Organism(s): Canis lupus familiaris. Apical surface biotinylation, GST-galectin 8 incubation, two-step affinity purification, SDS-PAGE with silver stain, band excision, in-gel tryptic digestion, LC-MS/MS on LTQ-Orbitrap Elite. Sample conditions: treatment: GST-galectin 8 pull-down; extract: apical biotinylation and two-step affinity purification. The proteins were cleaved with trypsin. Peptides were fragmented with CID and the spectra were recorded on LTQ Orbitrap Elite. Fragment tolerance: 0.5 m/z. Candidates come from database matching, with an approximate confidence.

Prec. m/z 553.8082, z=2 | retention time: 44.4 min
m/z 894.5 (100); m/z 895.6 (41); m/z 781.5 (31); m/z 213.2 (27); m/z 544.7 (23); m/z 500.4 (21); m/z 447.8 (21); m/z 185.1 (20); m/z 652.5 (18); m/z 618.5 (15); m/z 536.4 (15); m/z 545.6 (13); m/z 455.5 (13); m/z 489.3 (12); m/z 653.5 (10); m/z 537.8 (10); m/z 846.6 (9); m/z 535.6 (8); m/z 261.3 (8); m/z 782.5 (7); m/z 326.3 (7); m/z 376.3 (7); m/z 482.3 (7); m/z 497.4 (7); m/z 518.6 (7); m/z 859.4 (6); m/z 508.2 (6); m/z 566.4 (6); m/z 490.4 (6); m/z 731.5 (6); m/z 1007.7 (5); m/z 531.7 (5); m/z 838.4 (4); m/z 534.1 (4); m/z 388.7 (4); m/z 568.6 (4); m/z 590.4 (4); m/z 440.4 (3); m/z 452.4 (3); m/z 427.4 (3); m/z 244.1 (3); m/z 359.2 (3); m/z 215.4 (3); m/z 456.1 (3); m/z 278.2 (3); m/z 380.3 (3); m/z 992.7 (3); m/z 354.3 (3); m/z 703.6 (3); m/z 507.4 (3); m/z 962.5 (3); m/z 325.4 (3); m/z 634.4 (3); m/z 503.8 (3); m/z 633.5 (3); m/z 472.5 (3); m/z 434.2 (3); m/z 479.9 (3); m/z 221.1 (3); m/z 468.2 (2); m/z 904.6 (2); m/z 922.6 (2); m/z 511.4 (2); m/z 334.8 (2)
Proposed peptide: VILEYIDNK
Probability correct: 99%
Mods: none
Elemental formula: C51H83N11O16
Precursor mass error: -0.1 ppm
Backbone bonds with an ion: 6 of 8
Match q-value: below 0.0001
Species: Canis lupus
Measured neutral mass: 1105.602 Da
Stretches of unproven order: V1-I2, N8-K9
Labelled peaks:
261.3	y2
376.3	y3
489.3	y4
652.5	y5
781.5	y6
894.5	y7
447.8	y7^2
213.2	b2
326.3	b3
455.5	b4
618.5	b5
731.5	b6
846.6	b7
359.2	y3-NH3
634.4	y5-H2O
185.1	a2
427.4	a4
590.4	a5
544.7	parent-H2O^2
782.5	y6 iso1
895.6	y7 iso1